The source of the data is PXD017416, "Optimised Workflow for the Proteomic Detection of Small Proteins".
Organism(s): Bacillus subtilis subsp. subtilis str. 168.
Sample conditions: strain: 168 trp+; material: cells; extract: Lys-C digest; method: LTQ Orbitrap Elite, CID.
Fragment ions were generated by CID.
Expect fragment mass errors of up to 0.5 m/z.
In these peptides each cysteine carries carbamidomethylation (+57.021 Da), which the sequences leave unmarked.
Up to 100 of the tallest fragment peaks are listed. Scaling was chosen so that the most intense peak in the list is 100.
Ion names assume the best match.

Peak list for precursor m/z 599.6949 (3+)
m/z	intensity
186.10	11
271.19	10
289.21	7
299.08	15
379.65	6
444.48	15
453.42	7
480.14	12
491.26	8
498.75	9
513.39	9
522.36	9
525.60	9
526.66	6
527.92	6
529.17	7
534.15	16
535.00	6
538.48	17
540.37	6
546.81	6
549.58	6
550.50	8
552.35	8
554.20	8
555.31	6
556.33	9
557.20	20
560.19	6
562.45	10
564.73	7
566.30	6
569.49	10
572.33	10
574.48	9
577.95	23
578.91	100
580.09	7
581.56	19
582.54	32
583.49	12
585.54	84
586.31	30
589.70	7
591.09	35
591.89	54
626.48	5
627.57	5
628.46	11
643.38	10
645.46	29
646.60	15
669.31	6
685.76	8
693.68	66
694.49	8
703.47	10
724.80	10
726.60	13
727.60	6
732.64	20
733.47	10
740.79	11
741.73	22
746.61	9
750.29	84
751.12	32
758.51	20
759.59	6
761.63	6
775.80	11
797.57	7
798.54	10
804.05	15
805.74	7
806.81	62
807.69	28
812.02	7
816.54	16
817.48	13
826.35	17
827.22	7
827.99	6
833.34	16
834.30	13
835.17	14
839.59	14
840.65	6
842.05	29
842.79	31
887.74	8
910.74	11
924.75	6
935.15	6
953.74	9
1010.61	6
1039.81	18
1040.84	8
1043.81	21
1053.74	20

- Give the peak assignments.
  186.10 = b2 | 271.19 = a3 | 299.08 = b3 | 444.48 = y8++ | 480.14 = y9++ | 513.39 = b5 | 574.48 = y5 | 628.46 = y6-NH3 | 645.46 = y6 | 646.60 = y6 M+1 | 669.31 = b6 | 693.68 = y13++ | 726.60 = b7 | 727.60 = b7 M+1 | 750.29 = y14++ | 758.51 = y7 | 759.59 = y7 M+1 | 775.80 = b15++ | 806.81 = y15++ | 826.35 = b16++ | 839.59 = b8 | 840.65 = b8 M+1 | 842.05 = y16++ | 887.74 = y8 | 910.74 = b9 | 1039.81 = b10 | 1040.84 = b10 M+1

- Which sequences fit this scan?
  (carb)-AALITRGLAEIARLGTK
Probability: 85%

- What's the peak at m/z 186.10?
  Identity of m/z 186.10: b2 - the first 2 residues (AA), charge 1+.

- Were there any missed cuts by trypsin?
  The missed-cleavage count is 2, with no cut after R6 and R13.